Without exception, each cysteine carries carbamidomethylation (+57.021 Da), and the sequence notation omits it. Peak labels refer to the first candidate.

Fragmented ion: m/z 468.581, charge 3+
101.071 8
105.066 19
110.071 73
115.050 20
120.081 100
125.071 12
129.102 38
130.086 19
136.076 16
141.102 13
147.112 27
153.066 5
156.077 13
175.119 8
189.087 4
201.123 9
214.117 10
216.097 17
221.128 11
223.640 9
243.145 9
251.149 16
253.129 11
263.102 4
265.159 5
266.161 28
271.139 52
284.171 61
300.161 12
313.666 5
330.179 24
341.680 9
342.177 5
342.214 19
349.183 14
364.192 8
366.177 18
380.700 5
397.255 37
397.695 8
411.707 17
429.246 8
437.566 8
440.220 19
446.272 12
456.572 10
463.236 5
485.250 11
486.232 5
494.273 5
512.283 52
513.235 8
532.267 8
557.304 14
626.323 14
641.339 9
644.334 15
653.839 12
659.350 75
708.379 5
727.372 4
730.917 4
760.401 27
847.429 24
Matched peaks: 147.112: y1 +K | 284.171: y2 +H | 397.255: y3 +I | 512.283: y4 +D | 659.350: y5 +F | 330.179: y5^2 | 760.401: y6 +T | 380.700: y6^2 | 847.429: y7 +S | 342.214: b2 +VK[+114.0429] | 429.246: b3 +S | 557.304: b4 +Q | 644.334: b5 +S | 129.102: y1-H2O | 130.086: y1-NH3 | 266.161: y2-H2O | 494.273: y4-H2O | 641.339: y5-H2O | 626.323: b5-H2O | 313.666: b5-H2O^2 | 727.372: b6-H2O | 364.192: b6-H2O^2 | 189.087: int ST | 216.097: int SQ | 251.149: int IH | 263.102: int FD | 366.177: int DIH | 101.071: imm(Q) | 110.071: imm(H) | 120.081: imm(F)
Sequences that fit:
#1 VK[+114.0429]SQSTFDIHK	98%
Modified residues: a diglycine remnant of ubiquitin on K2
Formula: C61H98N18O20
Bonds covered: 9 of 10
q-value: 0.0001
From protein: Chromodomain-helicase-DNA-binding protein 8 (Chd8, Q09XV5)
Residues: 1540-1550
Order taken from the database: V1-K2

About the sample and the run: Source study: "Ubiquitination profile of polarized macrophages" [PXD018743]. The sample comes from Mus musculus. Conditions of this sample: material: macrophages; treatment: vehicle (PBS); extract: K-ε-GG ubiquitin remnant peptide enrichment. Protease for the digest: trypsin. The spectra come from Q Exactive, and fragmentation was by HCD.